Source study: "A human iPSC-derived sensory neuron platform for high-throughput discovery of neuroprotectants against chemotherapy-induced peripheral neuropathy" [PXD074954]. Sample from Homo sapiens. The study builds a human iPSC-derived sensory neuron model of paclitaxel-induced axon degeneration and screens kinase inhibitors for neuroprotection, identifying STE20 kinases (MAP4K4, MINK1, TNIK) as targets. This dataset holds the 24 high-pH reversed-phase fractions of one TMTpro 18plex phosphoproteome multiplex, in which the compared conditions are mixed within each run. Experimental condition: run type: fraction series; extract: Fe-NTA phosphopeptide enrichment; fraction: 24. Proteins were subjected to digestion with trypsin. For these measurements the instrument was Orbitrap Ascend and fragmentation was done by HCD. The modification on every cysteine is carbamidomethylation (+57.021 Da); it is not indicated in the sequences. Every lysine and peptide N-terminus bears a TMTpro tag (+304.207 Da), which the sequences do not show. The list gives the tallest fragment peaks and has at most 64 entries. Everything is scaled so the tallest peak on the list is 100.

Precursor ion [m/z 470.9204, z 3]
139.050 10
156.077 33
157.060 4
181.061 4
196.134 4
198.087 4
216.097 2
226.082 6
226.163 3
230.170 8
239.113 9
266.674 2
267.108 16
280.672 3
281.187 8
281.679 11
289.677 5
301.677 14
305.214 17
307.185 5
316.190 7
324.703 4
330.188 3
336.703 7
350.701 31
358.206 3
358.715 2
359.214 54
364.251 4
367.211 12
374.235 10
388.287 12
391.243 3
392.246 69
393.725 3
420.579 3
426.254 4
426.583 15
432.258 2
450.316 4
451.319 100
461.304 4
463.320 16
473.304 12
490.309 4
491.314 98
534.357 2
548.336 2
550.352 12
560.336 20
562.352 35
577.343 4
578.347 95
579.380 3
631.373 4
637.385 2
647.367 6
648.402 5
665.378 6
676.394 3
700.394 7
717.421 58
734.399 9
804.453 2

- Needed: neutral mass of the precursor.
  Computed: 1409.739 Da. Method: (m/z − 1.00728) × 3.

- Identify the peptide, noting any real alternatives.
  SVSSS[+79.9663]QK [0.98]

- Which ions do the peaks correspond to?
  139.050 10 ?
156.077 33 ?
157.060 4 ?
181.061 4 ?
196.134 4 ?
198.087 4 ?
216.097 2 ?
226.082 6 ?
226.163 3 y1^2+
230.170 8 ?
239.113 9 ?
266.674 2 ?
267.108 16 ?
280.672 3 ?
281.187 8 ?
281.679 11 y2-NH3^2+
289.677 5 ?
301.677 14 ?
305.214 17 cleaved tag
307.185 5 ?
316.190 7 ?
324.703 4 y3-H3PO4^2+
330.188 3 ?
336.703 7 ?
350.701 31 ?
358.206 3 ?
358.715 2 ?
359.214 54 ?
364.251 4 a1
367.211 12 ?
374.235 10 ?
388.287 12 ?
391.243 3 ?
392.246 69 b1
393.725 3 ?
420.579 3 ?
426.254 4 ?
426.583 15 ?
432.258 2 ?
450.316 4 ?
451.319 100 y1
461.304 4 ?
463.320 16 a2
473.304 12 b2-H2O
490.309 4 ?
491.314 98 b2
534.357 2 ?
548.336 2 ?
550.352 12 a3
560.336 20 b3-H2O
562.352 35 y2-NH3
577.343 4 ?
578.347 95 b3
579.380 3 y2
631.373 4 ?
637.385 2 a4
647.367 6 b4-H2O
648.402 5 y3-H3PO4
665.378 6 b4
676.394 3 ?
700.394 7 ?
717.421 58 ?
734.399 9 b5-H3PO4
804.453 2 ?

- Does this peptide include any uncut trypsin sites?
  No site was missed.

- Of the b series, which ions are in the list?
  b1, b2, b3 and b4.

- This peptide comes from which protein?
  MAP/microtubule affinity-regulating kinase 3 (MARK3, P27448), residues 408 to 414.

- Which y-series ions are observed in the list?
  y1 and y2.